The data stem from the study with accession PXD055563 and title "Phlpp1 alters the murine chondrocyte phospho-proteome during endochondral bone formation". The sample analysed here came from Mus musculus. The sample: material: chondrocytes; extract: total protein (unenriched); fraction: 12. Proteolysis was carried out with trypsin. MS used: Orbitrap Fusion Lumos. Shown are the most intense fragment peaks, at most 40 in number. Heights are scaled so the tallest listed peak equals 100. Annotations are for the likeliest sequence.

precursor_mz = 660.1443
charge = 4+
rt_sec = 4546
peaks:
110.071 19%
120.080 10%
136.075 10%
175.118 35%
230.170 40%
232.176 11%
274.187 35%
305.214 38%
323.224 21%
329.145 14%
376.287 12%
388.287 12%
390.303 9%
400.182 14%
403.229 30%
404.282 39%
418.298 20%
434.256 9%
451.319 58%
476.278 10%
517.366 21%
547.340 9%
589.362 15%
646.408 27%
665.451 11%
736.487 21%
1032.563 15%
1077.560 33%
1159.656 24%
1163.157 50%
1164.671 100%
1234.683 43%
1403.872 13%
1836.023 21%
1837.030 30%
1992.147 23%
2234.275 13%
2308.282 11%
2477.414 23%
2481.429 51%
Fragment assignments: y_1 (175.118) | y_2 (274.187) | y_3 (403.229) | y_7 (1234.683) | y_11 (1992.147) | y_13 (2234.275) | b_1 (404.282) | b_2 (517.366) | b_3 (646.408) | b_7 (1403.872) | a_1 (376.287) | immonium H (110.071) | immonium F (120.080) | intact tag (305.214)
Potential peptides:
1. [TMTpro]-VIEPLK[TMTpro]DFHK[TMTpro]DEVR (confidence 0.99)
Mods: a TMTpro tag on the N-terminus, a TMTpro tag on K6 and a TMTpro tag on K10
Calculated mass: 2636.5472 Da
Bond coverage: 7 of 13
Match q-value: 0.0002
Protein match: GMP synthase [glutamine-hydrolyzing] (Gmps, Q3THK7)
Organism: Mus musculus
Order not shown by the fragments: P4-D7, F8-D11